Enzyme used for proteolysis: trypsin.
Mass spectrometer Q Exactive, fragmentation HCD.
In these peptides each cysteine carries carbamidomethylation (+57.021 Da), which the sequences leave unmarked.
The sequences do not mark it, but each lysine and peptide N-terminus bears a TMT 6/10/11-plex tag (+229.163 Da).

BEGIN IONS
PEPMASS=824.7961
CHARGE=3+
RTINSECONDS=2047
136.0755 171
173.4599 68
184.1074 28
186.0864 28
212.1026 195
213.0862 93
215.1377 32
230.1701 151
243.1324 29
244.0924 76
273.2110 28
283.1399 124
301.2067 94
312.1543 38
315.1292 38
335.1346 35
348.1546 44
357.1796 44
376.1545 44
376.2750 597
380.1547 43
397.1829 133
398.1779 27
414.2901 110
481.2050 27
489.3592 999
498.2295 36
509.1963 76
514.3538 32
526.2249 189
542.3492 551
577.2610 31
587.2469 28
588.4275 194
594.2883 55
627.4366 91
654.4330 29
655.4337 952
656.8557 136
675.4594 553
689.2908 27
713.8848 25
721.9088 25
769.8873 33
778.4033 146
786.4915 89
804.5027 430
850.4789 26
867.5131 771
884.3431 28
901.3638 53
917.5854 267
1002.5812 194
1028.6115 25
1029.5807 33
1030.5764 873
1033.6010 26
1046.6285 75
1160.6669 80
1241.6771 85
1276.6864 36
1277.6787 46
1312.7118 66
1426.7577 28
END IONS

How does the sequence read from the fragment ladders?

Precursor neutral mass is 2471.366 Da (m/z 824.7961, charge state 3+).

We read the y series from the C-terminus, starting from water plus a proton (19.018):
y1 376.2750: +357.2572 = K(+229.16)
y2 489.3592: +113.0842 = L/I
y3 588.4275: +99.0683 = V
y4 675.4594: +87.0319 = S
y5 804.5027: +129.0433 = E
y6 917.5854: +113.0827 = L/I
y7 1046.6285: +129.0431 = E
y8 1160.6669: +114.0384 = N
From the last y ion to the whole peptide (MH+): 1311.71 = residues left unassigned

b ladder, starting at 1.007 for a proton, read from the N-terminus:
b1 301.2067: +300.1994 = A with the terminal +229.16
b2 414.2901: +113.0834 = L/I
b3 542.3492: +128.0591 = Q
b4 655.4337: +113.0845 = L/I
b6 867.5131: +212.0794 = a gap that fits D + P (order open)
b7 1030.5764: +163.0633 = Y
b9 1241.6771: +211.1007 = a gap that fits N + P (order open)
b10 1312.7118: +71.0347 = A
b11 1426.7577: +114.0459 = N

That gives ALQL<212.0794>Y<211.1007>ANELESVLK; these steps do not settle the rest. L is written for L/I.

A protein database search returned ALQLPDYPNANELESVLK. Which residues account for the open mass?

212.0794: PD, 212.080 by calculation
211.1007: PN, 211.096 by calculation
Peptide mass: 2471.368 Da (calculated).

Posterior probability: 0.99
Peak labels: {"136.0755": "immonium Y", "184.1074": "int. PN-CO", "186.0864": "int. NA", "212.1026": "int. PN", "213.0862": "int. PD", "215.1377": "int. EL-CO", "230.1701": "whole tag", "243.1324": "int. EL", "244.0924": "int. NE", "273.2110": "a1+", "283.1399": "int. PNA", "301.2067": "b1+", "315.1292": "int. ANE", "357.1796": "int. NEL", "376.2750": "y1+", "397.1829": "int. PNAN", "414.2901": "b2+", "489.3592": "y2+", "514.3538": "a3+", "526.2249": "int. PNANE", "542.3492": "b3+", "587.2469": "int. PDYPN", "588.4275": "y3+", "627.4366": "a4+", "655.4337": "b4+", "675.4594": "y4+", "721.9088": "y11++", "786.4915": "y5-H2O+", "804.5027": "y5+", "850.4789": "b6-NH3+", "867.5131": "b6+", "917.5854": "y6+", "1002.5812": "a7+", "1028.6115": "y7-H2O+", "1030.5764": "b7+", "1046.6285": "y7+", "1160.6669": "y8+", "1241.6771": "b9+", "1312.7118": "b10+", "1426.7577": "b11+"}